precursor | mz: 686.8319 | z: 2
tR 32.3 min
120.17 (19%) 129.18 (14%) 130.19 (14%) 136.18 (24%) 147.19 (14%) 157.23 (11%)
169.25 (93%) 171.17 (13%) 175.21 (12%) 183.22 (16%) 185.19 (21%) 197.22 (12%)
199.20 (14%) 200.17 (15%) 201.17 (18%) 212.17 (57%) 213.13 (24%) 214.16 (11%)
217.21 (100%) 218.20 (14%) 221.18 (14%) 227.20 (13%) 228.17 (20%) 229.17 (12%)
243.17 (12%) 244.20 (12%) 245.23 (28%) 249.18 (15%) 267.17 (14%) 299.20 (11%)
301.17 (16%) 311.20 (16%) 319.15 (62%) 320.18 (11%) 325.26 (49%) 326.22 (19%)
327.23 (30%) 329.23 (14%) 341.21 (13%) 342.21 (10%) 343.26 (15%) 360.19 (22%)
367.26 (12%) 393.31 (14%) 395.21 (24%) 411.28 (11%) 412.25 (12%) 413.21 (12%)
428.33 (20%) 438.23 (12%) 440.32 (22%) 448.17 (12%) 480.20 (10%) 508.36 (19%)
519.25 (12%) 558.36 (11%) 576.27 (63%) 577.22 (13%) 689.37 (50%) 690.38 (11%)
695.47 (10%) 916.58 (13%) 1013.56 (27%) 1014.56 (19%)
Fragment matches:
y_2 +HY	319.15
y_3 +E	448.17
y_4 +A	519.25
y_5 +G	576.27
y_6 +I	689.37
y_8 +NI	916.58
y_9 +P	1013.56
b_2 +IM	245.23
b_3 +D	360.19
y_2-H2O	301.17
b_2-H2O	227.20
a_2	217.21
Y immonium	136.18
y_5 isotope	577.22
y_6 isotope	690.38
y_9 isotope	1014.56
Possible identities:
#1 IMDPNIIGAEHY [very high]
Modifications: none
Formula: C61H93N15O19S
Precursor error: -0.0 ppm
Share of listed intensity explained: 36%
Observed mass: 1371.649 Da
Peptide ends: one end was not made by the enzyme

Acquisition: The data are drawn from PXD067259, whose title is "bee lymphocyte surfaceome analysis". Sample source (organism): Apis mellifera. The study maps the cell surface proteome (surfaceome) of honey bee hemocytes to catalogue proteins that mediate immune cell interactions. Hemocytes were shaved with trypsin to release surface peptides, which were analysed by shotgun proteomics alongside transcriptomics. Experimental condition: material: hemocytes; extract: cell-surface tryptic shaving peptides. Peptides were generated by digestion with trypsin. Spectra were acquired by HCD fragmentation; the instrument was Orbitrap Exploris 240. MS2 resolution: low (0.5 m/z tolerance).